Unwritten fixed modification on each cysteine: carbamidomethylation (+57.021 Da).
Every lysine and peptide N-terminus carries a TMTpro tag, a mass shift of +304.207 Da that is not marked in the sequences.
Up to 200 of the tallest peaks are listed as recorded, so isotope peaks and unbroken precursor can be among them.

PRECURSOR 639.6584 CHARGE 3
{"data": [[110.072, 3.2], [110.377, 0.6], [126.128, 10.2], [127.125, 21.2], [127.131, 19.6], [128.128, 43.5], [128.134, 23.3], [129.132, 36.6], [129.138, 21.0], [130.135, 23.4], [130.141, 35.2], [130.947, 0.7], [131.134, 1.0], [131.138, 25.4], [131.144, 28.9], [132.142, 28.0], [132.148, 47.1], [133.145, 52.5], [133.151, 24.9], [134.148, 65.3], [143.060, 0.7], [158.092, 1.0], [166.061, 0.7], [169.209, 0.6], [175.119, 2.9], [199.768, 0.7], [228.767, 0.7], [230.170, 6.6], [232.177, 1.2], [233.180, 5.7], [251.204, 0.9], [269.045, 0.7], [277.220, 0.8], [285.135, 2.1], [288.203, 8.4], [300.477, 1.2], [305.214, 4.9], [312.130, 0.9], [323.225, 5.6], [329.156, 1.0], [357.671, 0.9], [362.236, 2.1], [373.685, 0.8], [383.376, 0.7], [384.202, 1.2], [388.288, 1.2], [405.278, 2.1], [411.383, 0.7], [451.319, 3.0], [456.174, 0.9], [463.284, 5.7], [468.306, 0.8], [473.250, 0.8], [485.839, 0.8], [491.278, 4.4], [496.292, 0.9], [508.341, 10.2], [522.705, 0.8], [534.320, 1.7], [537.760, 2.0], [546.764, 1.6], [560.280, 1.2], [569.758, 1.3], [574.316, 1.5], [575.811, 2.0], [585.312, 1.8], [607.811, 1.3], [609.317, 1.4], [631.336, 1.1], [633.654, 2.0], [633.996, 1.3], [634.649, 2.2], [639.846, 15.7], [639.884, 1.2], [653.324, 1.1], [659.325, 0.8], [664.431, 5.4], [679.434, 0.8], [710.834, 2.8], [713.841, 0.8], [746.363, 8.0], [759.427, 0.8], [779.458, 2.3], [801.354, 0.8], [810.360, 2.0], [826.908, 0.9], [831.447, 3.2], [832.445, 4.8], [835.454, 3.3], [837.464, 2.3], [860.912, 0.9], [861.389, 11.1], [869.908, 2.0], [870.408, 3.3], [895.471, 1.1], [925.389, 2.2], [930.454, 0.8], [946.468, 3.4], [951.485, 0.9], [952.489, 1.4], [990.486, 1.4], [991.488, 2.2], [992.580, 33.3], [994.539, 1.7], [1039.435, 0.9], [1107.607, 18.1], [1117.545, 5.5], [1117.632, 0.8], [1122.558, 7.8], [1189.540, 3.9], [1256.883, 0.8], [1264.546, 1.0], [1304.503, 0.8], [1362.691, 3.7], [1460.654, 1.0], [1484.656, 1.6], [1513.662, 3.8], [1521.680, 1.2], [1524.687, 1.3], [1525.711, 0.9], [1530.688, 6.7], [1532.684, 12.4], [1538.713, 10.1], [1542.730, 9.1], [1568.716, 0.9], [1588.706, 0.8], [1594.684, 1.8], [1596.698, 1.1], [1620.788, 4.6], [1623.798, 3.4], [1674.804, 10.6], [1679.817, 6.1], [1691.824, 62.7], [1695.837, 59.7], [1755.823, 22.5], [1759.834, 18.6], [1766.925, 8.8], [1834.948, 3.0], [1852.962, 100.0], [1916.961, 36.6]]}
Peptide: GEM[+15.9949]GDDGRDGVGK
Estimated probability: 0.99
Mods: oxidation on M3
Theoretical neutral mass: 1915.9555 Da
Precursor mass error: -1.1 ppm
Source protein: Collagen alpha-3(VI) chain isoform X1 (COL6A3, A0A9F5IM57)
Protein positions: 2083-2095
Organism: Python bivittatus
Observed mass: 1915.953 Da
Order taken from the database: M3-D5, G7-R8, G10-V11
Identified fragments: tag reporter 126.128 | tag reporter 127.125 | tag reporter 127.131 | tag reporter 128.128 | tag reporter 128.134 | tag reporter 129.132 | tag reporter 129.138 | tag reporter 130.135 | tag reporter 130.141 | tag reporter 131.134 | tag reporter 131.138 | tag reporter 131.144 | tag reporter 132.142 | tag reporter 132.148 | tag reporter 133.145 | tag reporter 133.151 | tag reporter 134.148 | tag ion 305.214 | b1 362.236 | y1 451.319 | a2 463.284 | b2 491.278 | y2 508.341 | b8++ 569.758 | b3-CH4SO 574.316 | b4-CH4SO 631.336 | precursor-H2O+++ 633.654 | y4 664.431 | b5-CH4SO 746.363 | y5 779.458 | b5 810.360 | b6-CH4SO 861.389 | b6 925.389 | y7 992.580 | y8 1107.607 | b9-CH4SO 1189.540 | y11-CH4SO 1362.691 | y12-NH3 1538.713 | precursor 1916.961

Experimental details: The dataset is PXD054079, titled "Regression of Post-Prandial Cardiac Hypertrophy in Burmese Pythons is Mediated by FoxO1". Source organism: Python bivittatus. Sample details: material: heart ventricle tissue; mixed: pooled feeding timepoints (TMT multiplex). The peptides come from proteins digested with trypsin. The instrument was Q Exactive HF-X. Fragment peaks have been charge-reduced to 1+ wherever their charge could be determined.